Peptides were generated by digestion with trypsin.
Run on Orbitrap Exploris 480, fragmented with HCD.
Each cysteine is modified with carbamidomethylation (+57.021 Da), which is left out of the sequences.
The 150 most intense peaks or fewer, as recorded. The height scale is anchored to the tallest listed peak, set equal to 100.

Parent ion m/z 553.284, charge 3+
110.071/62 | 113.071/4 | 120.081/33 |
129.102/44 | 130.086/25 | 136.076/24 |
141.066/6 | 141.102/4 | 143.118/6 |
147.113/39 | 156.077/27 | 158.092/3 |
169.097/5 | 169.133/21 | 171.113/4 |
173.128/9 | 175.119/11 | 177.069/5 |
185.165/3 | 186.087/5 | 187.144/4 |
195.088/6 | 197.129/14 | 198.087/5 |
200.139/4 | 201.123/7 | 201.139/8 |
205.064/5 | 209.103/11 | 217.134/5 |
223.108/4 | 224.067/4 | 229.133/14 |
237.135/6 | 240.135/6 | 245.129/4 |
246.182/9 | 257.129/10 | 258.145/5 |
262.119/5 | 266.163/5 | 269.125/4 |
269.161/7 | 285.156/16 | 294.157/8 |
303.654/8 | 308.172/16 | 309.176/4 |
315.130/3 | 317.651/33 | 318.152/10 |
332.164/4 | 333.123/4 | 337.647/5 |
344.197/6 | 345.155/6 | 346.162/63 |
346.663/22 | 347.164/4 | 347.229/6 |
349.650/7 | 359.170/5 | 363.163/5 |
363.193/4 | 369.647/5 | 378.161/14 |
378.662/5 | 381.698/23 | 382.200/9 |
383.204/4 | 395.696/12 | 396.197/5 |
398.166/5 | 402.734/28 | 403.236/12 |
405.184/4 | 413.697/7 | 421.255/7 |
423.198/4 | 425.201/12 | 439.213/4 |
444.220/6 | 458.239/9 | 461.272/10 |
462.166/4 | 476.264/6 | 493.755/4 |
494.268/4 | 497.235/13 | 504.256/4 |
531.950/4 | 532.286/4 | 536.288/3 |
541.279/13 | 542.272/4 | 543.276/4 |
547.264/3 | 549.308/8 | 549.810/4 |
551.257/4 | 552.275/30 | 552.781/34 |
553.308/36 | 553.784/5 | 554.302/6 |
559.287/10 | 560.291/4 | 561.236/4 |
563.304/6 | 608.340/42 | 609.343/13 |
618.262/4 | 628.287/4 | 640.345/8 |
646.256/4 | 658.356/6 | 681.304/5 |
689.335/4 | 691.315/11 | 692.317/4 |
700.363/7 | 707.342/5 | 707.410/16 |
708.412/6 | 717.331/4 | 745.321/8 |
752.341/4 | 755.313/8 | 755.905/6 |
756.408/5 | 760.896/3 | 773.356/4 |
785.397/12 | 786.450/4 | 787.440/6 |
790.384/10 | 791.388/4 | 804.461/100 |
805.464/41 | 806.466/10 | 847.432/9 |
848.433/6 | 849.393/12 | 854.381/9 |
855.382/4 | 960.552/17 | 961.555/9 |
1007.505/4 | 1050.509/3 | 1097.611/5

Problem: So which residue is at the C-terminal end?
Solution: That is lysine (K).

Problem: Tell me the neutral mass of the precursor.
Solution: 1656.830 Da, i.e. (m/z − 1.00728) × 3.

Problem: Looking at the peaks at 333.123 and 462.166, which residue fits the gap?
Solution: Measured gap 129.043 versus residue mass 129.043: a match to glutamate (E).

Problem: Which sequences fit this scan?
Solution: M[Oxidation]GQEVHGVPVFNTVK - confident, 99%

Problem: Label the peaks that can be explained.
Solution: 110.07: imm(H), 120.08: imm(F), 129.10: y1-H2O, 130.09: y1-NH3, 141.07: b2-CH4SO, 147.11: y1, 177.07: a2, 205.06: b2, 246.18: y2, 269.13: b3-CH4SO, 294.16: internal VHG, 315.13: internal GQE, 333.12: b3, 344.20: internal PVF, 347.23: y3, 349.65: b6++, 369.65: b7-NH3++, 378.16: b7++, 378.66: b7++ iso1, 398.17: b4-CH4SO, 402.73: y7++, 403.24: y7++ iso1, 423.20: internal EVHG, 458.24: internal PVFN, 461.27: y4, 462.17: b4, 497.24: b5-CH4SO, 531.95: precursor-CH4SO+++, 532.29: precursor-CH4SO+++ iso1, 549.31: y10++, 549.81: y10++ iso1, 559.29: internal PVFNT, 560.29: internal PVFNT iso1, 561.24: b5, 608.34: y5, 609.34: y5 iso1, 658.36: internal PVFNTV, 691.32: b7-CH4SO, 692.32: b7-CH4SO iso1, 707.41: y6, 708.41: y6 iso1, 755.31: b7, 755.91: y14++, 756.41: y14++ iso1, 786.45: y7-H2O, 787.44: y7-NH3, 790.38: b8-CH4SO, 791.39: b8-CH4SO iso1, 804.46: y7, 805.46: y7 iso1, 806.47: y7 iso2, 854.38: b8, 855.38: b8 iso1, 960.55: y9, 961.56: y9 iso1, 1050.51: b10, 1097.61: y10

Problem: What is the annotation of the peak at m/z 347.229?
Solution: The ion observed at m/z 347.229 is y3. It represents the last 3 residues (TVK), charge 1+.

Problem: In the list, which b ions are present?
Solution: b2, b3, b4, b5, b6, b7, b8 and b10.

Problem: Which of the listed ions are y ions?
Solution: y1, y2, y3, y4, y5, y6, y7, y9, y10 and y14.

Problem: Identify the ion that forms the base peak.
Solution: m/z 804.461 is assigned as y7, that is, the last 7 residues (PVFNTVK), charge 1+.